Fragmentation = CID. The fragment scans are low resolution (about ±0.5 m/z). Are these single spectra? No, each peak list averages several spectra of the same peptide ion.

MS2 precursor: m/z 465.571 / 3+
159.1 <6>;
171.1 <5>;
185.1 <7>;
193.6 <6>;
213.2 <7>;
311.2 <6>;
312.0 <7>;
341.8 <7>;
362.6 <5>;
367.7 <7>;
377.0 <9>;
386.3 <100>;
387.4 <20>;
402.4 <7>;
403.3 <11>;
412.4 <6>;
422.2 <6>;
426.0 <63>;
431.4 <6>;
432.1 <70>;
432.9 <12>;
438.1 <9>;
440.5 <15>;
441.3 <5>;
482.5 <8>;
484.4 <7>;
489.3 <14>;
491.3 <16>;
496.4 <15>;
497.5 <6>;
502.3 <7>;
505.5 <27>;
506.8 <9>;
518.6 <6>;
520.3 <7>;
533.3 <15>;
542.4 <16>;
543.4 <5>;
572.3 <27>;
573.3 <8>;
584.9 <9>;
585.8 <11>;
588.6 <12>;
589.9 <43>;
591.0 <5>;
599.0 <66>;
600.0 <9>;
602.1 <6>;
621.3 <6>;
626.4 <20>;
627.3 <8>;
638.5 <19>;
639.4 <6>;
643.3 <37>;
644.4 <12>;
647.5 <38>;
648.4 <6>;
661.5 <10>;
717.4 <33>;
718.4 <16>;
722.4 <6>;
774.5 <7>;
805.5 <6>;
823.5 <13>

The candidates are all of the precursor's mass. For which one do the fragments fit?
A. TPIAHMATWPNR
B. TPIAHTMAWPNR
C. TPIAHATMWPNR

B = TPIAHTMAWPNR. The number of matched b and y ions is 14 for A, 18 for B and 15 for C.

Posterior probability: 0.99
Annotation:
386.3  y3
432.1  y11+++
599.0  y10++
647.5  y11++
643.3  y5
505.5  b9++
572.3  y4
387.4  y3 isotope
626.4  y5-NH3
638.5  y11-H2O++
542.4  y9++
533.3  y9-H2O++
496.4  b9-H2O++
823.5  b8
644.4  y5 isotope
403.3  b8-H2O++
377.0  b7++
506.8  y8++
438.1  y7++
573.3  y4 isotope
627.3  y5-NH3 isotope
774.5  y6
520.3  b5
502.3  b5-H2O
412.4  b8++
621.3  b6
311.2  b6++
159.1  W immonium
171.1  a2